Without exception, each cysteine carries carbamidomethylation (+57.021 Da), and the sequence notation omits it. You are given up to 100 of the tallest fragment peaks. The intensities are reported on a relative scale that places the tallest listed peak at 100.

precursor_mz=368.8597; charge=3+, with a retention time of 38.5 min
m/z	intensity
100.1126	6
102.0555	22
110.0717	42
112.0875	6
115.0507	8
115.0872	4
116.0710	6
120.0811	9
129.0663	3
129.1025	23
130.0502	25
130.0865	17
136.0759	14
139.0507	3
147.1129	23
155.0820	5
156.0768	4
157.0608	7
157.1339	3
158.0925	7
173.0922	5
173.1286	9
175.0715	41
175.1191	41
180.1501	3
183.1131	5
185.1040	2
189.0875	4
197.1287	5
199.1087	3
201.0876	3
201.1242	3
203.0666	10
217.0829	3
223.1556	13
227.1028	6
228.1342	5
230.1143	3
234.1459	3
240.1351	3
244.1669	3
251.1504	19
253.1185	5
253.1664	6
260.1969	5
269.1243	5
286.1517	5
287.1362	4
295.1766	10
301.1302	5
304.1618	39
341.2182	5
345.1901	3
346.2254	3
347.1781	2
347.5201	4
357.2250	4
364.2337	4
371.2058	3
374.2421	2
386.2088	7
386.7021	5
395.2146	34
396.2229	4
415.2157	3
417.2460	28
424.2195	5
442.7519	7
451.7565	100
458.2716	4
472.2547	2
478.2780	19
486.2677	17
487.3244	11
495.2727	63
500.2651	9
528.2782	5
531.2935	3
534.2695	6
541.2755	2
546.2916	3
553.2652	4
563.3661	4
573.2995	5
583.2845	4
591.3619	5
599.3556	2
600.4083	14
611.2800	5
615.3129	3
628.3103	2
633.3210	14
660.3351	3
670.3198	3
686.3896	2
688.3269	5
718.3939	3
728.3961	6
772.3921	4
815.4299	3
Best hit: N(+0.98)SLRSEIER 0.99
Modifications: deamidation on N1; Elemental formula: C44H77N15O18; Calculated mass: 1103.5571 Da; Precursor error: +0.2 ppm; Share of listed intensity explained: 52%; Source protein: Desmoplakin (DSP, P15924); Observed mass: 1103.557 Da; Stretches of unproven order: none
Annotation: E immonium (102.0555); R-NH3 immonium (112.0875); y1-NH3 (158.0925); internal-SL-CO (173.1286); a2 (175.0715); y1 (175.1191); internal-SL-H2O (183.1131); internal-SE-CO (189.0875); internal-SL (201.1242); b2 (203.0666); internal-SE (217.0829); y2-H2O (286.1517); y2-NH3 (287.1362); y2 (304.1618); internal-SLR (357.2250); y6-H2O 2+ (386.2088); y6-NH3 2+ (386.7021); y6 2+ (395.2146); y3 (417.2460); y7-H2O 2+ (442.7519); y7 2+ (451.7565); b4 (472.2547); y8-H2O 2+ (486.2677); y8 2+ (495.2727); y4-H2O (528.2782); b5-H2O (541.2755); y4 (546.2916); y5-H2O (615.3129); y5 (633.3210); a6 (660.3351); b6-H2O (670.3198); b6 (688.3269); y6-NH3 (772.3921)

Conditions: The specimen is from Homo sapiens. Conditions of this sample: material: saliva; clinical group: healthy; fraction: 4. Digestion: trypsin. Ions fragmented via HCD.